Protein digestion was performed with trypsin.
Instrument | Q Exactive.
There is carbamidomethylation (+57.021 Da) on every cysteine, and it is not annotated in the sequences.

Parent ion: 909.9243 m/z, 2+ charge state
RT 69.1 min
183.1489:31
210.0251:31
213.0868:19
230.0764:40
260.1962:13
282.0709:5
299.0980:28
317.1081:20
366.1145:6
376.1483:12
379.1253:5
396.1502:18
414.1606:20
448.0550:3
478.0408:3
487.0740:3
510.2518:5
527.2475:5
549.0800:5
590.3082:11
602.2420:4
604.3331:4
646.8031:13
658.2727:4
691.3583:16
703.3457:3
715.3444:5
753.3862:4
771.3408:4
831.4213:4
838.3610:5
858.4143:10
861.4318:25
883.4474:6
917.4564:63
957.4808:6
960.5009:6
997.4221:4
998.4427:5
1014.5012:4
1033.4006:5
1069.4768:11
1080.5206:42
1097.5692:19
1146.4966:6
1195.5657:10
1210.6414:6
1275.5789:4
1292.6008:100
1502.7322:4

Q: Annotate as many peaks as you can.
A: int(PD) = 213.09, b_2 = 230.08, y_2 = 260.20, b_3-18 = 299.10, b_3 = 317.11, int(PDY) = 376.15, b_4-18 = 396.15, b_4 = 414.16, b_5 = 527.25, int(PDYPE) = 602.24, y_5 = 604.33, y_11^2 = 646.80, y_6 = 691.36, y_12^2 = 703.35, y_8 = 917.46, y_9 = 1080.52, y_11-17 = 1275.58, y_11 = 1292.60, y_13 = 1502.73

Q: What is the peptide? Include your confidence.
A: NDSPIPDYPESSEQLK
Confidence in the match: 99%
Also possible: -

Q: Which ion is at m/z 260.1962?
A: m/z 260.1962 is due to y_2, that is, the last 2 residues (LK), charge 1+.

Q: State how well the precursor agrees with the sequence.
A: Referenced to the computed m/z of 909.9232, the error is +1.2 ppm.